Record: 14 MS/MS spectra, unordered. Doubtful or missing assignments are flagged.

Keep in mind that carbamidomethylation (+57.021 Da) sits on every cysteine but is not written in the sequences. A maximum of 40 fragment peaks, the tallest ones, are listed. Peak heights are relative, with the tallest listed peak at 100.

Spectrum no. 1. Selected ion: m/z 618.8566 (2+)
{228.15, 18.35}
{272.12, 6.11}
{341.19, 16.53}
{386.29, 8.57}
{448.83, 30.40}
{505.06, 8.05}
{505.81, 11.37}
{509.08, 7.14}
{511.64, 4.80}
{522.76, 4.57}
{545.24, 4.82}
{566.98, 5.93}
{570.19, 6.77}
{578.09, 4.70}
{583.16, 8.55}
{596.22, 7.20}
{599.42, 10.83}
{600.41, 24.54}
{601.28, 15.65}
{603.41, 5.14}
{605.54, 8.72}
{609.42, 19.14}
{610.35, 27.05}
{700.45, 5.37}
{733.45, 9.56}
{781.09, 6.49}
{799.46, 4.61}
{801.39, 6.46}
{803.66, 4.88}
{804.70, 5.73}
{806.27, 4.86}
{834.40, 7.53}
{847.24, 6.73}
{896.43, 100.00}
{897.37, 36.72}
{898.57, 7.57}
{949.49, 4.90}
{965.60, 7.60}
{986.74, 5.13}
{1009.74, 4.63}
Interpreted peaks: -
Leading candidate: no peptide assigned

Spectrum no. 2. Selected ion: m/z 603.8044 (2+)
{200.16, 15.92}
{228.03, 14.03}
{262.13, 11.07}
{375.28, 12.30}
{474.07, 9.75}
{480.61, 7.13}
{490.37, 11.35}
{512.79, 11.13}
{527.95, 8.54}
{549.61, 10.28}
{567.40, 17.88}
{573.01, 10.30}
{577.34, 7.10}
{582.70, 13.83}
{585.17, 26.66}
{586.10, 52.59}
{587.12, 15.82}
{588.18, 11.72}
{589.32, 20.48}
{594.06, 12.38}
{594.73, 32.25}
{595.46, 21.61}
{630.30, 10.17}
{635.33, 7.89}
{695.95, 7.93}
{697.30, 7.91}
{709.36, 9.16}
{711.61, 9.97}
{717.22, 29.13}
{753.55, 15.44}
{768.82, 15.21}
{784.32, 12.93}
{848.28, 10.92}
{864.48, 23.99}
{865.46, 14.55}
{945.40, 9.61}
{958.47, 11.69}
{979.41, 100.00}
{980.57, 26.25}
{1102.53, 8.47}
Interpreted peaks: -
Leading candidate: not identified

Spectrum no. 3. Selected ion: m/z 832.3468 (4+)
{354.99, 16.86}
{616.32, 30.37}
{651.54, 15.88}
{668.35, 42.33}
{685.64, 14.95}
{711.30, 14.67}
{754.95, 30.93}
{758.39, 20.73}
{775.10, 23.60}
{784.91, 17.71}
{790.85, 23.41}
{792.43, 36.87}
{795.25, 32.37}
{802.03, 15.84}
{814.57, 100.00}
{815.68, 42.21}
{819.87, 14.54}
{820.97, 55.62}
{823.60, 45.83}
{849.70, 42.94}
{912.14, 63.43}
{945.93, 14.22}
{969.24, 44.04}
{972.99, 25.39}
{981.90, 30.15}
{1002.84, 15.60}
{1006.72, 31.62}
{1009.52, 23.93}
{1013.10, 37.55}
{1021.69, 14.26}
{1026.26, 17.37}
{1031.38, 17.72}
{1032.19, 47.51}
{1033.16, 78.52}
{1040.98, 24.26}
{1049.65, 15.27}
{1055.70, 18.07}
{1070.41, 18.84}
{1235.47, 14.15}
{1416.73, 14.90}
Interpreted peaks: -
Leading candidate: no peptide assigned

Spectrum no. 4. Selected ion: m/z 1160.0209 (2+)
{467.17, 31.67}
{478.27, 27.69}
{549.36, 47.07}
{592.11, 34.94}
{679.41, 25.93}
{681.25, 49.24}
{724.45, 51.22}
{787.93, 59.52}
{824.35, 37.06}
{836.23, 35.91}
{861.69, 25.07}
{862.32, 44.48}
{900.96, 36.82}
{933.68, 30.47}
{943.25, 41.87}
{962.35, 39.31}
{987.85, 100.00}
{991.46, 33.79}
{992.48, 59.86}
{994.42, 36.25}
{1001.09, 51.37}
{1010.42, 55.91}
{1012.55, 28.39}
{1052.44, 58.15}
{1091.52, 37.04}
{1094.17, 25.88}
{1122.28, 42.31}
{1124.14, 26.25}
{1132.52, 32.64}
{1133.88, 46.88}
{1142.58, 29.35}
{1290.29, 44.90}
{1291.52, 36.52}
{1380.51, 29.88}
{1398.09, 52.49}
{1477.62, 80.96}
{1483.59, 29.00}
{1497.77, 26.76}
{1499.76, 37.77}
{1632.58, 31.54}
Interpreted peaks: 478.27 = y4, 679.41 = b6, 824.35 = b7-H2O, 836.23 = y7, 992.48 = y9, 994.42 = b9-H2O, 1012.55 = b9, 1091.52 = y10, 1477.62 = y14, 1483.59 = b14
Leading candidate: TSDDM[Oxidation]LYVASEVGVLNMDESK
Confidence: probable
PTMs: oxidation on M5
Chemical formula: C96H155N23O39S2
Protein match: glutamate synthase (ferredoxin) (KP509_38G027700, A0A8T2Q2J3)
Position in protein: 460-480

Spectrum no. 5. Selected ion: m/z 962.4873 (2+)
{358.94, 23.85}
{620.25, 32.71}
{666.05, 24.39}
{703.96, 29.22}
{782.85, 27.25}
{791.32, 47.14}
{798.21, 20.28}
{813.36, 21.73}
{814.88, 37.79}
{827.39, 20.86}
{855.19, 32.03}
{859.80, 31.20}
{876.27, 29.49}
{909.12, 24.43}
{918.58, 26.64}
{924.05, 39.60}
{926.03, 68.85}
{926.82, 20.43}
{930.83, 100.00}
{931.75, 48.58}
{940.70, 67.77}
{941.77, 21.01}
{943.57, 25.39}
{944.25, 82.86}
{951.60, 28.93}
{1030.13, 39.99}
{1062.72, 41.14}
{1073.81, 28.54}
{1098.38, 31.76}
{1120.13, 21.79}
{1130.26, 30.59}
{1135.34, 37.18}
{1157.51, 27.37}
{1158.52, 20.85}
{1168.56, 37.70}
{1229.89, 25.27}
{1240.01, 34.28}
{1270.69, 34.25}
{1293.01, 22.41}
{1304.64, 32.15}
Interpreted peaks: 620.25 = y5, 782.85 = y13 2+ or b13 2+, 1157.51 = b10, 1158.52 = b10 M+1, 1304.64 = b11
Leading candidate: LFVLDFHDAVM[Oxidation]PYVNK
Confidence: uncertain

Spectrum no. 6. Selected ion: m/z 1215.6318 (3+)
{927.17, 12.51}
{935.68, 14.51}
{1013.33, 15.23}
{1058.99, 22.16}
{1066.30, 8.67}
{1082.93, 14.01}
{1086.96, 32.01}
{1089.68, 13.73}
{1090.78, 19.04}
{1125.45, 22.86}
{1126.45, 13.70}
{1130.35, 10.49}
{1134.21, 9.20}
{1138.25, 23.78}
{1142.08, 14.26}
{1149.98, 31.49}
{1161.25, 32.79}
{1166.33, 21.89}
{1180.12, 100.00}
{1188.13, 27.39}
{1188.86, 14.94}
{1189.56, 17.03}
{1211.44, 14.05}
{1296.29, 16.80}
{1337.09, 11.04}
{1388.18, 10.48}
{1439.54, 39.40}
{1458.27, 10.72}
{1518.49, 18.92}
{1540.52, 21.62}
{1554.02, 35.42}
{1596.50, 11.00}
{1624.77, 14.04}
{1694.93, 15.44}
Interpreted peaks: -
Leading candidate: unassigned

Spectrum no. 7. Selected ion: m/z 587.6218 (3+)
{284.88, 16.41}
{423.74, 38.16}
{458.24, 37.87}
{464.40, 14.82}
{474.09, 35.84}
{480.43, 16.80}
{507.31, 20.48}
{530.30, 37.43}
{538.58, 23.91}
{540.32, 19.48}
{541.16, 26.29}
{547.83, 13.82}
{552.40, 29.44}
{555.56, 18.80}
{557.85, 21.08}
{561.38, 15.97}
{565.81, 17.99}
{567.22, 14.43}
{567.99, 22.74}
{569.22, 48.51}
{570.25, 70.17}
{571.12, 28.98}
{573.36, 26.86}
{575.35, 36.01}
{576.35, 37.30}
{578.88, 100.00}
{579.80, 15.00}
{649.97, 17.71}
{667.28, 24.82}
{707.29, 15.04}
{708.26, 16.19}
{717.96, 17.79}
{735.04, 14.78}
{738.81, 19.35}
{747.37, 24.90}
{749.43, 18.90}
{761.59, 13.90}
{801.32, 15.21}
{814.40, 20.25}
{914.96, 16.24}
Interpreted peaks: 423.74 = b9 2+, 458.24 = y7 2+, 474.09 = b10 2+, 547.83 = b11 2+, 555.56 = y15 3+ or y9-H2O 2+, 667.28 = y5, 747.37 = b8 or y13 2+, 814.40 = y6
Leading candidate: PGIHGDGLVTFEDFEK
Confidence: probable
PTMs: none
Chemical formula: C80H117N19O26
Protein match: V-type proton ATPase catalytic subunit A (KP509_37G042600, A0A8T2Q8K7)
Position in protein: 2-17

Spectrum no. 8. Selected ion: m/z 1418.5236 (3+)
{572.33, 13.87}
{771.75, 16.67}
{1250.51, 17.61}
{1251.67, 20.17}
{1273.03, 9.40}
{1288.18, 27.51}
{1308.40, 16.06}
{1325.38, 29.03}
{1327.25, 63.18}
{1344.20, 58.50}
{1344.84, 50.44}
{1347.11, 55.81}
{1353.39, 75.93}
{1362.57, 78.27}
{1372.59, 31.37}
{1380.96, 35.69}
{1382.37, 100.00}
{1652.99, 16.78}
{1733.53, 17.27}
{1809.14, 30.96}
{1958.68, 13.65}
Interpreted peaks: -
Leading candidate: none found

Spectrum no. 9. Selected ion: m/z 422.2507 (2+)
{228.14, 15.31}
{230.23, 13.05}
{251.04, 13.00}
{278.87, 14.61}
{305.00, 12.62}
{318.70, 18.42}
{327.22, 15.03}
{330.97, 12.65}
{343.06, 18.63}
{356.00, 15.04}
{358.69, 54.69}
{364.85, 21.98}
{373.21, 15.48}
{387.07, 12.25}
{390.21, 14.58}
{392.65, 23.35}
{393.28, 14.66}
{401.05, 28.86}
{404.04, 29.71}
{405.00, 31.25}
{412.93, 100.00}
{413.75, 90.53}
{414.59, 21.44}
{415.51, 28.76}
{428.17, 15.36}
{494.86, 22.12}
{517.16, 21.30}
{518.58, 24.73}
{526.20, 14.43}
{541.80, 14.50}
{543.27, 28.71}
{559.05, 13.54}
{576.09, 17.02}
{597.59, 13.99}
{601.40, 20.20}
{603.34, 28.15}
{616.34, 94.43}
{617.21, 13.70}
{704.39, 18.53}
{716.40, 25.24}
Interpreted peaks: -
Leading candidate: not identified

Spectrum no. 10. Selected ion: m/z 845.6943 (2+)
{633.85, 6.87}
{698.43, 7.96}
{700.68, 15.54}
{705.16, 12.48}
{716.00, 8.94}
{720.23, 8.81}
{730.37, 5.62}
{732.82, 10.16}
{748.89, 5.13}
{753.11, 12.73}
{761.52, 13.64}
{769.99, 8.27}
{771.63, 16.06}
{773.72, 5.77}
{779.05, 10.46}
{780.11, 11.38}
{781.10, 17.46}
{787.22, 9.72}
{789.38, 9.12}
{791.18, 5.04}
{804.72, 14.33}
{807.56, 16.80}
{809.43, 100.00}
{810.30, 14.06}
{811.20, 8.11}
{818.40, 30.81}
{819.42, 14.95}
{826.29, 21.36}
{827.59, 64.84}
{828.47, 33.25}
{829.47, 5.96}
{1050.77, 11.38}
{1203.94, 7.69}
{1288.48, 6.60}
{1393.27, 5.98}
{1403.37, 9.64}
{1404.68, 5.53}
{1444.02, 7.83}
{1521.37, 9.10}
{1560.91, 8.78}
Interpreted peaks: -
Leading candidate: no reliable match

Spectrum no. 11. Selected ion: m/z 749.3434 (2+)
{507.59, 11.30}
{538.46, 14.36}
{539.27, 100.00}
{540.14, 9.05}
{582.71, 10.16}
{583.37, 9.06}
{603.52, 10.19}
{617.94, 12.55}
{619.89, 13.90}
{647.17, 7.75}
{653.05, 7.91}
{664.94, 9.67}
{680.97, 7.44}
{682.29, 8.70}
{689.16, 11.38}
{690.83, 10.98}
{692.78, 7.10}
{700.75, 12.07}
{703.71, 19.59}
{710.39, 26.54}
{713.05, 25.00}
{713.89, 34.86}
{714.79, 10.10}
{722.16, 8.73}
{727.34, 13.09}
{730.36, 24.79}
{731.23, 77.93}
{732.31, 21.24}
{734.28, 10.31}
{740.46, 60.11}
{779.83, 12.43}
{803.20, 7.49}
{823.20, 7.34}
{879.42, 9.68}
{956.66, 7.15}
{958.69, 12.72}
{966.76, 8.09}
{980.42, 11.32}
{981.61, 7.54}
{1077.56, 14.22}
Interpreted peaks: 539.27 = y10 2+, 740.46 = precursor-H2O 2+, 980.42 = y9, 981.61 = y9 M+1, 1077.56 = y10
Leading candidate: FADSPPGNFM[Oxidation]ATAR
Confidence: uncertain

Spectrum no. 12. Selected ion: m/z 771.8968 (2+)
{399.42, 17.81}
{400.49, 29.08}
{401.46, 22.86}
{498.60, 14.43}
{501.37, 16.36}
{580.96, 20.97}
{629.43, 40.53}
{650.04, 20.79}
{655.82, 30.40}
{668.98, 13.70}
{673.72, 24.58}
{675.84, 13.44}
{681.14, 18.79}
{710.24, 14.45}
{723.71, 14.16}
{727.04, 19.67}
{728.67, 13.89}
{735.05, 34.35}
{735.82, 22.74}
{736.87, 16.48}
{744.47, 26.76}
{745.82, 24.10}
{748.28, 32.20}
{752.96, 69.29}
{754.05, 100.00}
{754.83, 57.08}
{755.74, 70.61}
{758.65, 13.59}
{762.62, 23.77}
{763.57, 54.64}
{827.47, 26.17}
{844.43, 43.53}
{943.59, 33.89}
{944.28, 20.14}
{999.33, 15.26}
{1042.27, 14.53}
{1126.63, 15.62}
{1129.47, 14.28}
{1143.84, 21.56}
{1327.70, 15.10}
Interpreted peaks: 400.49 = y3, 501.37 = y4, 943.59 = b9, 1126.63 = b11-NH3, 1143.84 = b11
Leading candidate: ADSSHTKTDVTPKR
Confidence: uncertain

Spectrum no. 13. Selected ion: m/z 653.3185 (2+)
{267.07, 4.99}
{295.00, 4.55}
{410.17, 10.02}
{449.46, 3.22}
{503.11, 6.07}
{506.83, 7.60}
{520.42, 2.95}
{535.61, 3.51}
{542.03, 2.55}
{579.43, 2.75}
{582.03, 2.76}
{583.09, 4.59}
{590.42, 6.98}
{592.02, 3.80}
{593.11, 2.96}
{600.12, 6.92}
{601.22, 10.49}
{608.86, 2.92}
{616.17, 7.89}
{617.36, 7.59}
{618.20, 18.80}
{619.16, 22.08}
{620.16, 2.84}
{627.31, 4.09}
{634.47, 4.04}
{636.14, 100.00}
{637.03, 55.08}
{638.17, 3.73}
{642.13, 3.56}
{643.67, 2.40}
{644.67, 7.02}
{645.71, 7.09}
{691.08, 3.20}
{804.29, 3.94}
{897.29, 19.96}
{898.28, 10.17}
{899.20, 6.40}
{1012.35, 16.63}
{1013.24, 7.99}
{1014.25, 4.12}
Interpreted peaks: 601.22 = b5, 618.20 = y5
Leading candidate: QELETSADKER
Confidence: outside chance

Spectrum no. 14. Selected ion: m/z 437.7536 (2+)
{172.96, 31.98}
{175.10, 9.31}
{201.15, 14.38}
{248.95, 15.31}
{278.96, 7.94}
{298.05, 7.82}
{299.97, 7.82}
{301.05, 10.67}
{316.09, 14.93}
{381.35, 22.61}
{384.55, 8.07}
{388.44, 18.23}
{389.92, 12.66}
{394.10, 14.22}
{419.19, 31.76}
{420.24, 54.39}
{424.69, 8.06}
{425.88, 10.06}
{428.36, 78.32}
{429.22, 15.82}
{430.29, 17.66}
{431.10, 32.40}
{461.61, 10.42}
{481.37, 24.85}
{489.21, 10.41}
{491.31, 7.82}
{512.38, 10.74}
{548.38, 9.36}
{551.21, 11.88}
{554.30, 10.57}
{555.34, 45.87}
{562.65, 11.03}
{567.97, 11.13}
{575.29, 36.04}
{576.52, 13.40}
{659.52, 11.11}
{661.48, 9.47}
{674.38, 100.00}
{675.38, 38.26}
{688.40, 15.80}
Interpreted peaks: -
Leading candidate: unassigned

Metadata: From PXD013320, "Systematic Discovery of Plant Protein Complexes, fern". Species sampled: Ceratopteris richardii. The enzyme used for digestion was trypsin. The measurements were made on Orbitrap Fusion. The fragment scans are low resolution (about ±0.5 m/z).